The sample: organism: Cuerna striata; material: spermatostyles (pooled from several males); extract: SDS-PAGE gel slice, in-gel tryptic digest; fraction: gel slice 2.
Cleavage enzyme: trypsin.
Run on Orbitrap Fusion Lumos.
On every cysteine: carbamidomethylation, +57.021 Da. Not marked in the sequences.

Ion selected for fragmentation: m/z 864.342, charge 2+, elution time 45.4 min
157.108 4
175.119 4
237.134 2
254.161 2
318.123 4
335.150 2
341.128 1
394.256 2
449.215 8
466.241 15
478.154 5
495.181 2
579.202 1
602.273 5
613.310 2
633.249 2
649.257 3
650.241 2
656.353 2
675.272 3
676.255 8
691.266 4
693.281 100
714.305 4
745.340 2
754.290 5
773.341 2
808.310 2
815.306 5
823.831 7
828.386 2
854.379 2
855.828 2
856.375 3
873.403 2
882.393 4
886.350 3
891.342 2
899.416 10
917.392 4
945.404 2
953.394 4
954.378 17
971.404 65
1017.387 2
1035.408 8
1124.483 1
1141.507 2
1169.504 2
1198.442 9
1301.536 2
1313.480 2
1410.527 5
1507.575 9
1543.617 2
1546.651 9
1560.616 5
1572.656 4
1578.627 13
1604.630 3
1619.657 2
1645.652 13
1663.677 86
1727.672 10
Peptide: RPPDFCM(ox)DPTCCR - 99%
PTMs: oxidation on M7 | Chemical formula: C68H106N22O23S4 | Calculated monoisotopic mass: 1726.6684 Da | Intensity explained: 55% | Bond coverage: 9 of 12 | Neutral mass: 1726.669 Da | Order taken from the database: R1-P2, P3-D4, P9-T10
Assigned peaks:
157.108: y1-H2O
175.119: y1
237.134: b2-NH3
254.161: b2
318.123: y2-NH3
335.150: y2
449.215: b4-NH3
466.241: b4
478.154: y3-NH3
495.181: y3
579.202: y4-NH3
613.310: b5
675.272: y5-H2O
676.255: y5-NH3
693.281: y5
745.340: a6
773.341: b6
808.310: y6
855.828: precursor-NH3++
856.375: b7-CH4SO
891.342: y7-CH4SO
971.404: b8-CH4SO
1017.387: b8-H2O
1035.408: b8
1169.504: b10-CH4SO
1198.442: y9-CH4SO
1313.480: y10-CH4SO
1410.527: y11-CH4SO
1507.575: y12-CH4SO
1727.672: precursor